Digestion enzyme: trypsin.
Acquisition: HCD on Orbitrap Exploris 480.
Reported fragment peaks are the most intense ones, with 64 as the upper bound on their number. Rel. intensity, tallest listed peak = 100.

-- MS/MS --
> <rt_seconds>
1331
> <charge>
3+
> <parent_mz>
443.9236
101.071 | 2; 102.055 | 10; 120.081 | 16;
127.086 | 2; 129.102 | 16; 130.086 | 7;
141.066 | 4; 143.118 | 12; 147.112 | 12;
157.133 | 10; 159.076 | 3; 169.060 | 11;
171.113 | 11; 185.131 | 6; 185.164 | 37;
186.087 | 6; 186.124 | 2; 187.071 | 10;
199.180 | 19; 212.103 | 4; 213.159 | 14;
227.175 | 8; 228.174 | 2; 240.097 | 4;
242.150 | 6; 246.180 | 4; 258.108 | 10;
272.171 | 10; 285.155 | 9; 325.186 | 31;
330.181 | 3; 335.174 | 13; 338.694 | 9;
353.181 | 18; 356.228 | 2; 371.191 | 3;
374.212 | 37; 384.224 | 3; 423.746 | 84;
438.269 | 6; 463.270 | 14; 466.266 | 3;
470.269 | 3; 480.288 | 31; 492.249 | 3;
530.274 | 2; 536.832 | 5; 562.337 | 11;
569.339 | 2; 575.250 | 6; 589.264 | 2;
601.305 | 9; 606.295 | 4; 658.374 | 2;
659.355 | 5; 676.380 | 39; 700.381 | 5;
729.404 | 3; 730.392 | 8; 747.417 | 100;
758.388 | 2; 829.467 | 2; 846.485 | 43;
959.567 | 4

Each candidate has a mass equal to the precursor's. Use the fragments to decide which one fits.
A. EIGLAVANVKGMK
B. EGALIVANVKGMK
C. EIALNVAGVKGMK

Select B (EGALIVANVKGMK). Ion matches (b and y): 10 for A, 16 for B and 4 for C.

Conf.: 99%
Assigned peaks:
102.055  a1+
129.102  y1-H2O+
130.086  y1-NH3+
143.118  int VA-CO
147.112  y1+
159.076  a2+
169.060  b2-H2O+
171.113  int VA
185.164  int IV-CO
186.087  int AN
186.124  int KG
187.071  b2+
199.180  int LI-CO
213.159  int IV
227.175  int LI
240.097  b3-H2O+
242.150  int GAL
258.108  b3+
285.155  int VAN
330.181  y6-NH3++
335.174  y3+
338.694  y6++
353.181  b4-H2O+
371.191  b4+
374.212  y7++
384.224  int VANV
423.746  y8++
463.270  y4+
466.266  b5-H2O+
480.288  y9++
536.832  y10++
562.337  y5+
659.355  y6-NH3+
676.380  y6+
730.392  y7-NH3+
747.417  y7+
846.485  y8+
959.567  y9+